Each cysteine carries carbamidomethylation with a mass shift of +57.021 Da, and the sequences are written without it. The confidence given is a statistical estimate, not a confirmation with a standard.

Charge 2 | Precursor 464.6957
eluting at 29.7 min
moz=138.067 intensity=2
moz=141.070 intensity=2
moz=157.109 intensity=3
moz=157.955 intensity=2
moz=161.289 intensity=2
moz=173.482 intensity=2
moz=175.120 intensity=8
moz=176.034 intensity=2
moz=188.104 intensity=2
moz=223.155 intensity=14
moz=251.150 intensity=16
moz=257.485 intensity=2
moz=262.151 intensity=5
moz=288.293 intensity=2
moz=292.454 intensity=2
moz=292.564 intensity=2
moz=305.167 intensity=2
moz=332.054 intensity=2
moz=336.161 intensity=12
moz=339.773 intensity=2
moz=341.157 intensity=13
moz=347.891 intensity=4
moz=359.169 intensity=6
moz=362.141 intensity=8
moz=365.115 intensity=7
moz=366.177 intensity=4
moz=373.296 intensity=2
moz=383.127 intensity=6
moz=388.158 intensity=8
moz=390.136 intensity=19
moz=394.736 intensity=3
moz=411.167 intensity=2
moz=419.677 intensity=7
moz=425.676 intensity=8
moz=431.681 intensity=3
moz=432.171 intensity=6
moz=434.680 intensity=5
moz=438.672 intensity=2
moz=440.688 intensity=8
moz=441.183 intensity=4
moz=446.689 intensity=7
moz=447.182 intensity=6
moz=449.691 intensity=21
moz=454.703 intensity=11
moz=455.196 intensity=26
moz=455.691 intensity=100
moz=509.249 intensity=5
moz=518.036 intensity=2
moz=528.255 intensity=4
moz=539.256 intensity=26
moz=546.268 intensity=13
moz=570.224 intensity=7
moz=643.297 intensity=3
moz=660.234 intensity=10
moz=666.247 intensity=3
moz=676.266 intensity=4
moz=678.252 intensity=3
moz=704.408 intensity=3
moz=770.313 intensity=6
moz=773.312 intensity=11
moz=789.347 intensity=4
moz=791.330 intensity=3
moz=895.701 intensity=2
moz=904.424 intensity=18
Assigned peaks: 175.120: y1; 262.151: y2; 539.256: y4; 678.252: y5; 791.330: y6; 251.150: b2; 390.136: b3; 157.109: y1-H2O; 359.169: y3-NH3; 660.234: y5-H2O; 773.312: y6-H2O; 223.155: a2; 362.141: a3; 455.691: p-H2O^2
Call: HLDYNSR, carrying an aluminium ion in place of three protons (+23.958 Da) at an undetermined site
Assignment confidence: 90%
Species: Schizosaccharomyces pombe; Precursor neutral mass: 927.377 Da

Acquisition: Sample source (organism): Schizosaccharomyces pombe. Peptides were generated by digestion with trypsin. Spectra were recorded on LTQ Orbitrap Elite using HCD fragmentation.